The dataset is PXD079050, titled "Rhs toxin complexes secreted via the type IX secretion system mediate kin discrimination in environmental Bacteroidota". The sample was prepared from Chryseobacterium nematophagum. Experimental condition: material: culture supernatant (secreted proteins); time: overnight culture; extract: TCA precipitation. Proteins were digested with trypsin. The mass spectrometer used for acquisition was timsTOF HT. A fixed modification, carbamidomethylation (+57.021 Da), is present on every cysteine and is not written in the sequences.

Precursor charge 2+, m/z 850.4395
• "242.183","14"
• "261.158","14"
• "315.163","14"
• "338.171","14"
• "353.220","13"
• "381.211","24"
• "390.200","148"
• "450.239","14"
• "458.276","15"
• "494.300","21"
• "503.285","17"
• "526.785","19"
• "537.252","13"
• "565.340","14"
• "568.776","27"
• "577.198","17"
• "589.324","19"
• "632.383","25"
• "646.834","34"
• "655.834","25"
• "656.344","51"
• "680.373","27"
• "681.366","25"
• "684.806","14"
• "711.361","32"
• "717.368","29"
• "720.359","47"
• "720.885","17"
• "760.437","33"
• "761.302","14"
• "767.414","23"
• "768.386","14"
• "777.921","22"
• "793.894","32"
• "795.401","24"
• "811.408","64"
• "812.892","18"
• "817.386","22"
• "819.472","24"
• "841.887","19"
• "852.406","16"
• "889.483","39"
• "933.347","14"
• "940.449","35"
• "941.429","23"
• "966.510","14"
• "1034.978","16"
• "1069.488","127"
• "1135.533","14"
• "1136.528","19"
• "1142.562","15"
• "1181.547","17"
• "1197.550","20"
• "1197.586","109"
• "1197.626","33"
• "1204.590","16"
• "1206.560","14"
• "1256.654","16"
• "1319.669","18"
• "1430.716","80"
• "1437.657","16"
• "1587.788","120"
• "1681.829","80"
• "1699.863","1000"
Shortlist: {"LFEIKEEMDALYAK": "secure"}
PTMs: none; Formula: C78H122N16O24S; Intensity explained: 66%; Cleavages seen: 11 of 13; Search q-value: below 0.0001; Protein: Probable ATP-binding protein YbiT (D1631_01175, A0A3M7LGC0); Position in protein: 92-105; Protein's organism: Chryseobacterium nematophagum; Observed mass: 1698.864 Da; Residues the ladder does not order: Y12-K14
Peak annotations: 261.158 b2, 381.211 y3, 390.200 b3, 494.300 y4, 503.285 b4, 565.340 y5, 646.834 y11-H2O 2+, 655.834 y11 2+, 680.373 y6, 711.361 y12-H2O 2+, 720.359 y12 2+, 760.437 b6, 768.386 b13-H2O 2+, 793.894 y13 2+, 811.408 y7, 889.483 b7, 940.449 y8, 1069.488 y9, 1135.533 b9, 1136.528 b9 isotope, 1197.586 y10, 1206.560 b10, 1319.669 b11, 1699.863 prec